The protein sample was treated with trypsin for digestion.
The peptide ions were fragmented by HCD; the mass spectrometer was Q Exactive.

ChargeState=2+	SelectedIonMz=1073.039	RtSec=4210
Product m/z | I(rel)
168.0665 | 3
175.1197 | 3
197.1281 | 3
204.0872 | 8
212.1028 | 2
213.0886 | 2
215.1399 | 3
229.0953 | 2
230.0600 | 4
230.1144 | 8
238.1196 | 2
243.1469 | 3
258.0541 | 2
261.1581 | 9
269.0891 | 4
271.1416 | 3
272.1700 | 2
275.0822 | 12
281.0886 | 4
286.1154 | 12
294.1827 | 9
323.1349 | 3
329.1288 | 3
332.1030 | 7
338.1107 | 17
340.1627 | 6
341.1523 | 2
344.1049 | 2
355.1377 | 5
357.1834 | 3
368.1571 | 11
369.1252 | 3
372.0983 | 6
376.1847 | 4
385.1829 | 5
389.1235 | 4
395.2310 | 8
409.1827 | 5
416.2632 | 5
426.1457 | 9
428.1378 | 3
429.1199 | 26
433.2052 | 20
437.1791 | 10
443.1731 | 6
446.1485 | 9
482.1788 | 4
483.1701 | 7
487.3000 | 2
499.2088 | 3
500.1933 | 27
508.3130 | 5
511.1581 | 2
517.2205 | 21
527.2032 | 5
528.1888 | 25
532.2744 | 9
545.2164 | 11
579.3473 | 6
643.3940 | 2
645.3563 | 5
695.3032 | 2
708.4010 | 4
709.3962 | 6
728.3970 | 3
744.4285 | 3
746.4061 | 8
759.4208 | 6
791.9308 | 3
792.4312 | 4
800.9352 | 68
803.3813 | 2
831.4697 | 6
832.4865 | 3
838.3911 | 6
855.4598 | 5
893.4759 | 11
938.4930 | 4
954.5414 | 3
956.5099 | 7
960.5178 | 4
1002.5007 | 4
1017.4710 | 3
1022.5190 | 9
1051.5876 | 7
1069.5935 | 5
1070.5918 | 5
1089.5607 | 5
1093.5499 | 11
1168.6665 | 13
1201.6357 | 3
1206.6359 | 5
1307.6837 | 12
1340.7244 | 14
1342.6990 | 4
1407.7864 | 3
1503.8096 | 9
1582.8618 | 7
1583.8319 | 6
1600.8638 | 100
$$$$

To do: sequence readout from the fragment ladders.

In neutral form, the 2+ precursor at m/z 1073.039 has a mass of 2144.063 Da.

y series read C-terminus first; origin at water plus a proton (19.018):
y(n) 261.1581: +242.1403 = a gap consistent with E + L/I, or K + N
y(n) 376.1847: +115.0266 = D
y(n) 433.2052: +57.0205 = G
y(n) 532.2744: +99.0692 = V
y(n) 645.3563: +113.0819 = L/I
y(n) 746.4061: +101.0498 = T
y(n) 893.4759: +147.0698 = F
y(n) 1022.5190: +129.0431 = E
y(n) 1093.5499: +71.0309 = A
y(n) 1206.6359: +113.0860 = L/I
y(n) 1307.6837: +101.0478 = T
y(n) 1503.8096: +196.1259 = a gap consistent with P + V
y(n) 1600.8638: +97.0542 = P
Subtracting the last y ion from MH+: 544.21 = an unresolved gap

b fragments, read from the N-terminus, starting with one proton (1.007):
b2 275.0822: +274.0749 = a gap consistent with C(+57.02) + N
b3 332.1030: +57.0208 = G
b4 389.1235: +57.0205 = G
b5 446.1485: +57.0250 = G
b6 545.2164: +99.0679 = V
b(n) 838.3911: +293.1747 = a gap consistent with H + R

What the steps support is <gap 274.0749>GGGVP<gap 196.1259>TLAEFTLVGD<gap 242.1403>; they leave the rest open. L stands for leucine or isoleucine, which have the same mass.

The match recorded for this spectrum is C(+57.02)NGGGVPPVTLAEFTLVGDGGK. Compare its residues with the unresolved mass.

Gap 274.0749 -> C(+57.02)N (274.074)
Gap 196.1259 -> PV (196.121)
Gap 242.1403 -> GGK (242.138)
The whole peptide comes to 2144.057 Da, against 2144.063 measured.

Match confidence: 0.99
Peak labels:
* 197.1281 = int VP
* 215.1399 = int TL
* 229.0953 = int NGG
* 243.1469 = y3-H2O
* 258.0541 = b2-NH3
* 261.1581 = y3
* 271.1416 = int GGGV
* 275.0822 = b2
* 286.1154 = int NGGG
* 294.1827 = int VPP
* 332.1030 = b3
* 372.0983 = b4-NH3
* 376.1847 = y4
* 389.1235 = b4
* 395.2310 = int PPVT
* 428.1378 = b5-H2O
* 429.1199 = b5-NH3
* 433.2052 = y5
* 446.1485 = b5
* 508.3130 = int PPVTL
* 517.2205 = a6
* 527.2032 = b6-H2O
* 528.1888 = b6-NH3
* 532.2744 = y6
* 545.2164 = b6
* 645.3563 = y7
* 728.3970 = y8-H2O
* 746.4061 = y8
* 791.9308 = y16-H2O++
* 792.4312 = y16-H2O++ iso1
* 800.9352 = y16++
* 838.3911 = b9
* 893.4759 = y9
* 1022.5190 = y10
* 1093.5499 = y11
* 1206.6359 = y12
* 1307.6837 = y13
* 1503.8096 = y15
* 1582.8618 = y16-H2O
* 1583.8319 = y16-NH3
* 1600.8638 = y16